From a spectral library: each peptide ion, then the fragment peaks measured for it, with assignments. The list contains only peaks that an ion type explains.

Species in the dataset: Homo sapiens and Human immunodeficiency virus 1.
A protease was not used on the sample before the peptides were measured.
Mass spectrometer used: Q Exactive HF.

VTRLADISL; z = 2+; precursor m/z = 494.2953
856.488 / 149 (b8)
838.477 / 62 (b8-H2O)
769.456 / 290 (b7)
741.462 / 74 (a7)
656.372 / 583 (b6)
541.346 / 67 (b5)
357.224 / 23 (b3)
328.690 / 28 (b6 2+)
229.118 / 19 (DI internal)
219.134 / 527 (y2)
201.123 / 183 (b2)
185.128 / 31 (LA internal)
173.128 / 159 (a2)
157.134 / 34 (LA-CO internal)
132.102 / 330 (y1)
86.096 / 999 (immonium L/I)
74.060 / 44 (immonium T)
72.081 / 256 (immonium V)
Confidence in the match: near certain, 99%

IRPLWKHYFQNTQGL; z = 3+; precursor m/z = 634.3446
1769.923 / 706 (b14)
1752.902 / 388 (b14-NH3)
1712.903 / 943 (b13)
1694.882 / 412 (b13-H2O)
1584.843 / 899 (b12)
1566.829 / 999 (b12-H2O)
1483.797 / 954 (b11)
1466.768 / 215 (b11-NH3)
1369.753 / 600 (b10)
1241.696 / 210 (b9)
1094.630 / 246 (b8)
931.564 / 132 (b7)
913.552 / 224 (b7-H2O)
794.504 / 292 (b6)
666.409 / 270 (b5)
299.172 / 138 (y3-H2O)
270.193 / 290 (b2)
253.166 / 346 (b2-NH3)
189.123 / 539 (y2)
136.076 / 300 (immonium Y)
132.102 / 356 (y1)
Confidence in the match: near certain, 99%

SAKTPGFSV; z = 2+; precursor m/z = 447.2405
776.391 / 80 (b8)
758.382 / 86 (b8-H2O)
735.403 / 88 (y7)
689.361 / 104 (b7)
671.351 / 114 (b7-H2O)
661.363 / 169 (a7)
542.293 / 126 (b6)
506.260 / 145 (y5)
388.219 / 106 (b4)
302.150 / 76 (PGF internal)
205.118 / 999 (y2)
187.108 / 138 (y2-H2O)
159.076 / 347 (b2)
131.081 / 689 (a2)
120.081 / 753 (immonium F)
118.086 / 706 (y1)
84.081 / 552 (immonium K-NH3)
72.081 / 921 (immonium V)
Confidence in the match: near certain, 99%